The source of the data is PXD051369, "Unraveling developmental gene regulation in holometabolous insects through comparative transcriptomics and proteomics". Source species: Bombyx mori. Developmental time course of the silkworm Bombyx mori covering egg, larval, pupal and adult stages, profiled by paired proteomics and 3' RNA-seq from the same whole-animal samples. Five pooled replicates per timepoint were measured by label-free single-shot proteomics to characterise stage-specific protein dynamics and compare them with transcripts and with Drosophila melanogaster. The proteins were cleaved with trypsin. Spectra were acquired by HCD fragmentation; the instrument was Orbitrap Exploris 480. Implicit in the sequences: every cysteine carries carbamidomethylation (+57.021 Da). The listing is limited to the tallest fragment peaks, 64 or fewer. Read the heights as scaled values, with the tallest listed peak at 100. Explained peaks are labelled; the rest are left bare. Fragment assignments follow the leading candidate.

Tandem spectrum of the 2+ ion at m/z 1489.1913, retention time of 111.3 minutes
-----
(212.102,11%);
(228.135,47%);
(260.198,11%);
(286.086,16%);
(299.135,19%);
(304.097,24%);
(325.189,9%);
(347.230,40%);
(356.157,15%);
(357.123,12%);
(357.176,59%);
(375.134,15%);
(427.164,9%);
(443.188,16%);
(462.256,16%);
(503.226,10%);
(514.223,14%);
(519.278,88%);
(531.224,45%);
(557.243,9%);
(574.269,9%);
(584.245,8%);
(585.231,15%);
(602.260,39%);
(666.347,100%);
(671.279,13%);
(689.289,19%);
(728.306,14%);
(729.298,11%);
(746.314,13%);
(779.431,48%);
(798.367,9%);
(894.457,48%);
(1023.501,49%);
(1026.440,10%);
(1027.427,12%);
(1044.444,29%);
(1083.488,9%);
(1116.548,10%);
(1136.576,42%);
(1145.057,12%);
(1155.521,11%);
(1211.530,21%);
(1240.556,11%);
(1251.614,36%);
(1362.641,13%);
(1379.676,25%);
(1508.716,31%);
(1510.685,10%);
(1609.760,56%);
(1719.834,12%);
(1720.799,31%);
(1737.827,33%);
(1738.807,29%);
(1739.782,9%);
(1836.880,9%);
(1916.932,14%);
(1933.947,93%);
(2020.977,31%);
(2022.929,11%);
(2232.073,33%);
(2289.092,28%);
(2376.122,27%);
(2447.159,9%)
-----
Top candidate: unknown
Precursor neutral mass: 2976.368 Da